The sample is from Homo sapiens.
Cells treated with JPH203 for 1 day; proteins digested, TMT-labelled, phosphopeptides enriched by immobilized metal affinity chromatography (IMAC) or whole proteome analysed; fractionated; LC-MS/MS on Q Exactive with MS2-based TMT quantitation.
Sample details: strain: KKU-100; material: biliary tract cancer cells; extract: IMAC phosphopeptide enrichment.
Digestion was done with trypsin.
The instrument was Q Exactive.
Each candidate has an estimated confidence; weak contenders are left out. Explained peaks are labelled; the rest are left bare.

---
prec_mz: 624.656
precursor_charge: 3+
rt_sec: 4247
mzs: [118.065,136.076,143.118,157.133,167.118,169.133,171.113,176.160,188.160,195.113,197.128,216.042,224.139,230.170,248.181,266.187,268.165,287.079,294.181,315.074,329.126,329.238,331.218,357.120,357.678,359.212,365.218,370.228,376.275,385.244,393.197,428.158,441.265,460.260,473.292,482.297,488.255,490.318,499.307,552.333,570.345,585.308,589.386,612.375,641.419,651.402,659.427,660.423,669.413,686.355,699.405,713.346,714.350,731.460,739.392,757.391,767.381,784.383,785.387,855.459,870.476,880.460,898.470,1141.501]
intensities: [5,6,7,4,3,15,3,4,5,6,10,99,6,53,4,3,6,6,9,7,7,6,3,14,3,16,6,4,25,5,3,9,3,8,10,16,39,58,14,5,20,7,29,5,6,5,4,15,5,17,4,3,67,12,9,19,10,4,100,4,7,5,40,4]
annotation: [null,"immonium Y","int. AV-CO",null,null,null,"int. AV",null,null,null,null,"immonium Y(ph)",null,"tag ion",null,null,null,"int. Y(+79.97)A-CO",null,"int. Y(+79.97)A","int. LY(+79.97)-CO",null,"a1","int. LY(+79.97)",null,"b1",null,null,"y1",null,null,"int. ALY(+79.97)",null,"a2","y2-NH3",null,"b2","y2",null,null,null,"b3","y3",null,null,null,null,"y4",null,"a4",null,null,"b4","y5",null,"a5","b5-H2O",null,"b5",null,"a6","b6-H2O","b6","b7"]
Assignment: (+229.16)-EEPEALY(+79.97)AAVNK(+229.16)
ID confidence: 99%
Bonds covered: 11 of 11
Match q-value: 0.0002
Neutral mass: 1870.946 Da
Residues the ladder does not order: none